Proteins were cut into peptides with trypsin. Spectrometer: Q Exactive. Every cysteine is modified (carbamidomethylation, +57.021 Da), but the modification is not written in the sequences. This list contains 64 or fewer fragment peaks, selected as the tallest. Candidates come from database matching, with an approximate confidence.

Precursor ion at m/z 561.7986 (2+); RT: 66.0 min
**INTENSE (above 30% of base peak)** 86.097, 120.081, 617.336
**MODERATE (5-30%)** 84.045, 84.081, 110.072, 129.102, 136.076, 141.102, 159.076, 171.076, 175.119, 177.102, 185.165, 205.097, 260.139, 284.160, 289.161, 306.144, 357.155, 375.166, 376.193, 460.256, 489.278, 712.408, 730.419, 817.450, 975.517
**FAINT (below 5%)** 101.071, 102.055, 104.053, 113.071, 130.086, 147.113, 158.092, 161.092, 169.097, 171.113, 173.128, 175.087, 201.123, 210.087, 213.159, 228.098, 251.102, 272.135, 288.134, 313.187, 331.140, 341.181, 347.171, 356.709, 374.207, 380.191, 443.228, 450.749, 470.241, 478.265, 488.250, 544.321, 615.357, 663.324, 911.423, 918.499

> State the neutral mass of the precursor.
Result 1121.583 Da; calc: (m/z − 1.00728) × 2.

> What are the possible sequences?
FGTSLGALSGGR, 99%

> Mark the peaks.
y_1 +R: 175.119
y_3 +GG: 289.161
y_4 +S: 376.193
y_5 +L: 489.278
y_7 +GA: 617.336
y_8 +L: 730.419
y_9 +S: 817.450
y_10 +T: 918.499
y_11 +G: 975.517
b_2 +FG: 205.097
b_3 +T: 306.144
y_1-17: 158.092
y_3-17: 272.135
y_8-18: 712.408
y_8-18^2: 356.709
y_10-18^2: 450.749
b_3-18: 288.134
b_4-18: 375.166
b_5-18: 488.250
a_2: 177.102
GT internal: 159.076
LG internal: 171.113
SL-28 internal: 173.128
SL internal: 201.123
L/I immonium: 86.097
F immonium: 120.081